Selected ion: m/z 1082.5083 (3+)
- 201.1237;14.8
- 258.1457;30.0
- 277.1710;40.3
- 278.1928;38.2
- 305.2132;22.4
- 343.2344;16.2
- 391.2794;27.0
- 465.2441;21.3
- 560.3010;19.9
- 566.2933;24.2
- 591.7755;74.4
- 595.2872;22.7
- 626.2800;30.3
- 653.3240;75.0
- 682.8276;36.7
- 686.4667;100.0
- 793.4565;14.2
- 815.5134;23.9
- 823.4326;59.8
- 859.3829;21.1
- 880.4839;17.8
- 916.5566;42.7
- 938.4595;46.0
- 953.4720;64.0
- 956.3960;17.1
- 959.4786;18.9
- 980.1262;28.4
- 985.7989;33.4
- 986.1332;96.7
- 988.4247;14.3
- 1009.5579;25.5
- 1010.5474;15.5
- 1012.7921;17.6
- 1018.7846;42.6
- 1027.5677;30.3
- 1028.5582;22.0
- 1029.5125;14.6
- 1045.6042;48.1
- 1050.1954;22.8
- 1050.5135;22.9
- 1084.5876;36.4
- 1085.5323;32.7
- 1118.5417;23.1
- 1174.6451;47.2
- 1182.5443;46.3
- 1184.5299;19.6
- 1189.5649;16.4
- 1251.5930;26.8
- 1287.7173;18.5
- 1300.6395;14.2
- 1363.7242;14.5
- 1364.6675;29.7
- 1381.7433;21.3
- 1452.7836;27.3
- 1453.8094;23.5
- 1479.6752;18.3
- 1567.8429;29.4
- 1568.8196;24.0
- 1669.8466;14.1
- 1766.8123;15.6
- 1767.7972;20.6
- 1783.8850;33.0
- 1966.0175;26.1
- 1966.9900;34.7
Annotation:
305.2132  y3 +GPK(+4)
465.2441  y4 +C(cam)
566.2933  y5 +T
653.3240  y6 +S
823.4326  y8 +GI
938.4595  y9 +D
1182.5443  y11 +PM(ox)
591.7755  y11(2+)
201.1237  b2 +SL
258.1457  b3 +G
793.4565  b8
880.4839  b9 +S
1027.5677  b10 +F
1084.5876  b11 +G
1381.7433  b14 +PSL
1452.7836  b15 +A
1783.8850  b18 +DTD
1118.5417  y11-CH4SO
626.2800  y12-H3PO4(2+)
1364.6675  y13-H3PO4
682.8276  y13-H3PO4(2+)
1479.6752  y14-H3PO4
1766.8123  y17-H3PO4
1009.5579  b10-H2O
1363.7242  b14-H2O
1966.0175  b20-H3PO4
Possible identities: {"SLGLALTHSFGPSLADTDLS(ph)PM(ox)DGISTC(cam)GPK(+4)": "confident"}
Monoisotopic mass: 3244.4971 Da
Precursor error: +1.8 ppm
Matched intensity: 41%
Bonds covered: 16 of 30
Organism: Homo sapiens
Residues the ladder does not order: S1-L2, L4-H8, P12-L14, D16-D18, L19-S20, P21-M22, G24-I25, G29-K31

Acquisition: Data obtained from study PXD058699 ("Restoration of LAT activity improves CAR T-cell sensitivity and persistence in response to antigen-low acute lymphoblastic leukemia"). The sample analysed here came from Homo sapiens. Sample conditions: strain: Jurkat (CD22BBz CAR clone) co-incubated with NALM6; material: cells; time: 15 min co-incubation; extract: phosphopeptides (TiO2 and Fe-NTA enrichment); fraction: high pH fraction 6. Protease for the digest: trypsin. Run on Q Exactive HF-X, fragmented with HCD.